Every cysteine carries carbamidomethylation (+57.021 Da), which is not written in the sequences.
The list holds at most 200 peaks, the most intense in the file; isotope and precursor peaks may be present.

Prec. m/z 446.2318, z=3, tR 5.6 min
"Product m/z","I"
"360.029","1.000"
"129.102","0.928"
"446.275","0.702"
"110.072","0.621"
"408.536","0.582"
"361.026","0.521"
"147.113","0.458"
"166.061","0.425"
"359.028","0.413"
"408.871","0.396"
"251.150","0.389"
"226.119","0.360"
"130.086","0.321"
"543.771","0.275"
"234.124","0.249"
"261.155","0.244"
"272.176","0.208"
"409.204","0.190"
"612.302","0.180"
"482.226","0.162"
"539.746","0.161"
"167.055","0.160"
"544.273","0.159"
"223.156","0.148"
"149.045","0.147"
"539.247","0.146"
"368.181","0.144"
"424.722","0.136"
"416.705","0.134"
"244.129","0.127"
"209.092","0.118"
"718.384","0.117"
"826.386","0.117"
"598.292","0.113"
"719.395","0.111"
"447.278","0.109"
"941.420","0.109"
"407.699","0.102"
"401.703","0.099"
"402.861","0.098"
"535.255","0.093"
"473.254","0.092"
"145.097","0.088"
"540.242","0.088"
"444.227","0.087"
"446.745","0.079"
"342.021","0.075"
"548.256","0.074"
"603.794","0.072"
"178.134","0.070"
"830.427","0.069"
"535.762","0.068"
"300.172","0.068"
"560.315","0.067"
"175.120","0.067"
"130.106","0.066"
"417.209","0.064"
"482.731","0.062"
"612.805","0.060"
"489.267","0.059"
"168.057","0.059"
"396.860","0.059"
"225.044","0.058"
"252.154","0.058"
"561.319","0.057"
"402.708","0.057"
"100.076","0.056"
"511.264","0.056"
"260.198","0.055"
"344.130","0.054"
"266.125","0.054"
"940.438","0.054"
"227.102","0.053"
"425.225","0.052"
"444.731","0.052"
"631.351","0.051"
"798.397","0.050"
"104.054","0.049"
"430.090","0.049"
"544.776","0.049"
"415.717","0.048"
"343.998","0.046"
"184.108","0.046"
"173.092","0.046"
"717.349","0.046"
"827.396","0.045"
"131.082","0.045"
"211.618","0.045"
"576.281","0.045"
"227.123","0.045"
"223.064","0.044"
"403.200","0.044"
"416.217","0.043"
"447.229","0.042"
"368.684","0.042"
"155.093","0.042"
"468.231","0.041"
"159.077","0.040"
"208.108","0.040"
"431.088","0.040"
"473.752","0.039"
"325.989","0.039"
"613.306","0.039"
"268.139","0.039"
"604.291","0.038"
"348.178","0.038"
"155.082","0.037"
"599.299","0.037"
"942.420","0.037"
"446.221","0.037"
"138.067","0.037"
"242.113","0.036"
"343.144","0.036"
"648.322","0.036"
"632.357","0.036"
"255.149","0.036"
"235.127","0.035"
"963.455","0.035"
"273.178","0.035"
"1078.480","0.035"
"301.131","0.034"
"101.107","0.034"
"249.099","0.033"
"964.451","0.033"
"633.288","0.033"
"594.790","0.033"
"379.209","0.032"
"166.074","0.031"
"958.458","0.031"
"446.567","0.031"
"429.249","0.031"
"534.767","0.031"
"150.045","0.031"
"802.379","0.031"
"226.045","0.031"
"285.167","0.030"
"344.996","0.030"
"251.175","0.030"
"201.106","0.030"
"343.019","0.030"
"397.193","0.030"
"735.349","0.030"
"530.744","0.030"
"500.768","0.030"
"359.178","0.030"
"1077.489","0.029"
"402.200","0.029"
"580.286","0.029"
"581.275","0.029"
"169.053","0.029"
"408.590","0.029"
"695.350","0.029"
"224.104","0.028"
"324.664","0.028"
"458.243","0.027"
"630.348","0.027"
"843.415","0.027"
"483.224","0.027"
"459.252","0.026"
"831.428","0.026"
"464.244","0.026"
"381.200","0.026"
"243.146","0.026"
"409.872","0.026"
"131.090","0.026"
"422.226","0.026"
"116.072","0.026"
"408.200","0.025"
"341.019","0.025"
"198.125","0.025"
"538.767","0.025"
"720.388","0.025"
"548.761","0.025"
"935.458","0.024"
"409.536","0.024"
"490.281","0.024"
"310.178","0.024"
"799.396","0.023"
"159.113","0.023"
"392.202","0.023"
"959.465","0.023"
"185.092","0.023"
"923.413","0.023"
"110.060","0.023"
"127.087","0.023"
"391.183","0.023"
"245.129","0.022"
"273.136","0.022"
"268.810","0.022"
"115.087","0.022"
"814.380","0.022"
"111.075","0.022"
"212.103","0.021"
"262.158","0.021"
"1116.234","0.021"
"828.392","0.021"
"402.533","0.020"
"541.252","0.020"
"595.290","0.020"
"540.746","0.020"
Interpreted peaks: 147.11 (y1), 261.16 (y2), 131.08 (y2++), 245.13 (y4++), 576.28 (y5), 802.38 (y7), 543.77 (y9++), 612.30 (y10++), 408.54 (y10+++), 251.15 (b2), 379.21 (b3), 424.72 (b7++), 473.25 (b8++), 538.77 (b9++), 129.10 (y1-H2O), 130.09 (y1-NH3), 243.15 (y2-H2O), 244.13 (y2-NH3), 534.77 (y9-H2O++), 535.26 (y9-NH3++), 603.79 (y10-NH3++), 830.43 (b7-H2O), 415.72 (b7-H2O++), 464.24 (b8-H2O++), 223.16 (a2), 343.14 (int. PMN), 422.23 (int. HQR), 511.26 (int. QRPE), 101.11 (imm. K), 104.05 (imm. M), 110.07 (imm. H), 111.08 (imm. H isotope), 130.11 (y1-H2O isotope), 131.09 (y1-NH3 isotope), 252.15 (b2 isotope), 262.16 (y2 isotope), 408.87 (y10+++ isotope), 409.20 (y10+++ 2nd isotope), 409.54 (y10+++ 3rd isotope), 416.22 (b7-H2O++ isotope), 425.23 (b7++ isotope), 473.75 (b8++ isotope), 544.27 (y9++ isotope), 544.78 (y9++ 2nd isotope), 604.29 (y10-NH3++ isotope), 612.81 (y10++ isotope), 613.31 (y10++ 2nd isotope), 831.43 (b7-H2O isotope)
Top hit: IHQRPESPMNK [99%]
Formula: C56H93N19O17S; Precursor error: +1.4 ppm; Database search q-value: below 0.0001; Source protein: Kinesin motor domain-containing protein (CHLRE_12g546100v5, A0A2K3D6I6); Protein positions: 966-976; Measured neutral mass: 1335.674 Da; Residues whose order the peaks leave open: P5-E6

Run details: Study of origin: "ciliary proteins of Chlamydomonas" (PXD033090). Sample source (organism): Chlamydomonas reinhardtii. Sample details: strain: 21gr (CC-1690, mt+); genotype: wild type; material: cilia. The digest was prepared with trypsin. Run on Q Exactive HF, fragmented with HCD.